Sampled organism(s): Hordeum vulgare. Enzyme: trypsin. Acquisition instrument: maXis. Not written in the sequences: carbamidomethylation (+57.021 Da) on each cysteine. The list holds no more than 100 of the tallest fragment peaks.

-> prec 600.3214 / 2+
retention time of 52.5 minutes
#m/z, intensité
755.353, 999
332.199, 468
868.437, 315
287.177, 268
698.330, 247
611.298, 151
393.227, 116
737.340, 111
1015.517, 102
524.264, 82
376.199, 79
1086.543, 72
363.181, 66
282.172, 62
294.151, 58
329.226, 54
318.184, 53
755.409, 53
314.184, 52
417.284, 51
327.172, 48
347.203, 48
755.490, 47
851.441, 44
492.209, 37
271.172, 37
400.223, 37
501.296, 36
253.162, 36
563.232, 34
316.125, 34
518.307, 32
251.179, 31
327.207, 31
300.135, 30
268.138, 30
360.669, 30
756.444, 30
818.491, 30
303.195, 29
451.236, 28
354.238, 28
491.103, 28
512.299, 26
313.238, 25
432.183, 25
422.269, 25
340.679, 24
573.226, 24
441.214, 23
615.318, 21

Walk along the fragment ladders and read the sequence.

Precursor m/z 600.3214 at 2+ works out to 1198.628 Da neutral mass.

Take water plus a proton (19.018) as the start and read the y series from the C-terminus:
y 393.227: +374.209 = an unread stretch
y 524.264: +131.037 = M
y 611.298: +87.034 = S
y 698.330: +87.032 = S
y 755.353: +57.023 = G
y 868.437: +113.084 = L/I
y 1015.517: +147.080 = F
y 1086.543: +71.026 = A
MH+ minus the last y ion: 113.09 = L/I

Putting the steps together: LAFLGSSM[gap 374.209]. This is not a full sequence. Mass does not tell L from I, so L stands for either.

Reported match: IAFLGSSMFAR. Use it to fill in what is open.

374.209 Da is FAR, whose residues add up to 374.207.
The whole peptide comes to 1198.617 Da, against 1198.628 measured.

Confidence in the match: 99%
Labelled peaks: b3-H2O+ at 314.184; FLG internal at 318.184; b3+ at 332.199; y3-NH3+ at 376.199; y3+ at 393.227; y4+ at 524.264; y5+ at 611.298; y6+ at 698.330; y7-H2O+ at 737.340; y7+ at 755.353; y8+ at 868.437; y9+ at 1015.517; y10+ at 1086.543